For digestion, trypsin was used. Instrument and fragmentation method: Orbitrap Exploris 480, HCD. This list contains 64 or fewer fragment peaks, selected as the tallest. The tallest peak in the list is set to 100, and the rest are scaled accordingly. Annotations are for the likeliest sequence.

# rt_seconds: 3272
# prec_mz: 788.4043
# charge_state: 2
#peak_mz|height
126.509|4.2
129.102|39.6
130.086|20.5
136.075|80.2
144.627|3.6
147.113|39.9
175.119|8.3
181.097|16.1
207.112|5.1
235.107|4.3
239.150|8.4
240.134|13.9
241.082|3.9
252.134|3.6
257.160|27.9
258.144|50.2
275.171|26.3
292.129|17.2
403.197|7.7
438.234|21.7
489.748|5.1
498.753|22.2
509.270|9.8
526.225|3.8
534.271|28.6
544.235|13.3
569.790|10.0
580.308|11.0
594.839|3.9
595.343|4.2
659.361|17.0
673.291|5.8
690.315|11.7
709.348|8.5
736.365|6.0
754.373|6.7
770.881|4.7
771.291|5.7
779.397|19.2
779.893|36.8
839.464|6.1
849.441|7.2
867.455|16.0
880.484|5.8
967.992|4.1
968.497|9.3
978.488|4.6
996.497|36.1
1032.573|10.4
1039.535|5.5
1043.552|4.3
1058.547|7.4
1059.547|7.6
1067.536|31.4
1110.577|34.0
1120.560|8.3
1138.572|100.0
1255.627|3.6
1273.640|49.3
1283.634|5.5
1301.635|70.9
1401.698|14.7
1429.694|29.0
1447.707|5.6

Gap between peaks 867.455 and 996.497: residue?
The difference is 129.042, which corresponds to glutamate (E), residue mass 129.043.

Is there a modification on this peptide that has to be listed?
No, none.

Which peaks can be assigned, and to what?
147.113: y1 +K | 275.171: y2 +Q | 438.234: y3 +Y | 509.270: y4 +A | 580.308: y5 +A | 709.348: y6 +E | 1032.573: y9 +PLI | 594.839: y10++ +R | 659.361: y11++ +E | 544.235: b4 | 754.373: b6 +PL | 867.455: b7 +I | 996.497: b8 +E | 498.753: b8++ | 1067.536: b9 +A | 534.271: b9++ | 1138.572: b10 +A | 569.790: b10++ | 1301.635: b11 +Y | 1429.694: b12 +Q | 129.102: y1-H2O | 130.086: y1-NH3 | 257.160: y2-H2O | 258.144: y2-NH3 | 241.082: b2-H2O | 526.225: b4-H2O | 736.365: b6-H2O | 849.441: b7-H2O | 978.488: b8-H2O | 489.748: b8-H2O++ | 1120.560: b10-H2O | 1283.634: b11-H2O | 839.464: a7 | 968.497: a8 | 1039.535: a9 | 1110.577: a10 | 1273.640: a11 | 1401.698: a12 | 779.397: prec-H2O++ | 779.893: prec-NH3++ | 207.112: int AY-CO | 235.107: int AY | 292.129: int YQ | 595.343: int PLIEAA | 136.075: imm Y

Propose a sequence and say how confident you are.
EEERPLIEAAYQK (99%)

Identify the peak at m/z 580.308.
The peak at m/z 580.308 comes from y5, that is, the last 5 residues (AAYQK), charge 1+.

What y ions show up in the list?
y1, y2, y3, y4, y5, y6, y9, y10 and y11.

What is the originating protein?
Eukaryotic translation initiation factor 3 subunit A (Mp_4g02610, A0AAF6B5K3), residues 700 to 712; the same sequence is also encoded elsewhere (other genes: 1).

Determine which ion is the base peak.
The peak at m/z 1138.572 is b10: the first 10 residues (EEERPLIEAA), charge 1+.